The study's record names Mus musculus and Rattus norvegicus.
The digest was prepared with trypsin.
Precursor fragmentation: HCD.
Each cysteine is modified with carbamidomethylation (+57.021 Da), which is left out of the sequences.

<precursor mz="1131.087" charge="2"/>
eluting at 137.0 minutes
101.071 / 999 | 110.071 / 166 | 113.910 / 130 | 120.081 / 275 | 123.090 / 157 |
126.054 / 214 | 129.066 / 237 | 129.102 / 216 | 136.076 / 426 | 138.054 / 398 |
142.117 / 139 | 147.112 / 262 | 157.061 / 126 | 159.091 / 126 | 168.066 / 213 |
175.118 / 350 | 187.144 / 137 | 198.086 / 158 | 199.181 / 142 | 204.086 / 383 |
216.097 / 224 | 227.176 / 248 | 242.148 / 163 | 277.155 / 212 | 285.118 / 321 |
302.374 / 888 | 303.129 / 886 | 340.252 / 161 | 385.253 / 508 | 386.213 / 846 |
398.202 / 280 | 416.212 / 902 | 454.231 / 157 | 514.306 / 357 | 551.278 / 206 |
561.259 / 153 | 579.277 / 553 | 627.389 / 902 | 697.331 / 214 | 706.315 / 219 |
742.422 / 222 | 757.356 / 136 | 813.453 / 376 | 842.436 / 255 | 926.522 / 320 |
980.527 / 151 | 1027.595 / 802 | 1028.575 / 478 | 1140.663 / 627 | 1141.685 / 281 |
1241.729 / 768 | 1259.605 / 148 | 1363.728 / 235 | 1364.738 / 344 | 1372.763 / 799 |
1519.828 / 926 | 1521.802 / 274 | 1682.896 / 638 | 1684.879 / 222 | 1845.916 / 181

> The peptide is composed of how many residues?
Residue count: 19.

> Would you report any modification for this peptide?
Negative.

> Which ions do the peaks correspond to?
y1 +R: 175.118
y3 +PN: 386.213
y4 +K: 514.306
y5 +L: 627.389
y6 +D: 742.422
y7 +A: 813.453
y8 +L: 926.522
y9 +T: 1027.595
y10 +L: 1140.663
y11 +T: 1241.729
y12 +M: 1372.763
y13 +F: 1519.828
y14 +Y: 1682.896
y15 +Y: 1845.916
b3 +SSQ: 303.129
b4 +L: 416.212
b5 +Y: 579.277
b2-H2O: 157.061
b3-H2O: 285.118
b4-H2O: 398.202
b5-H2O: 561.259
a5: 551.278
internal SQ-H2O: 198.086
internal SQ: 216.097
internal QL: 242.148
internal LY: 277.155
Imm-Q: 101.071
Imm-F: 120.081
Imm-Y: 136.076
y10 iso1: 1141.685

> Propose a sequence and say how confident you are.
SSQLYYFMTLTLADLKPNR
Posterior probability: 99%

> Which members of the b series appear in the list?
b3, b4 and b5.

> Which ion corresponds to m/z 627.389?
The annotation at m/z 627.389 is y5, which stands for the last 5 residues (LKPNR), charge 1+.

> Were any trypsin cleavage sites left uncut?
Missed cleavages: none.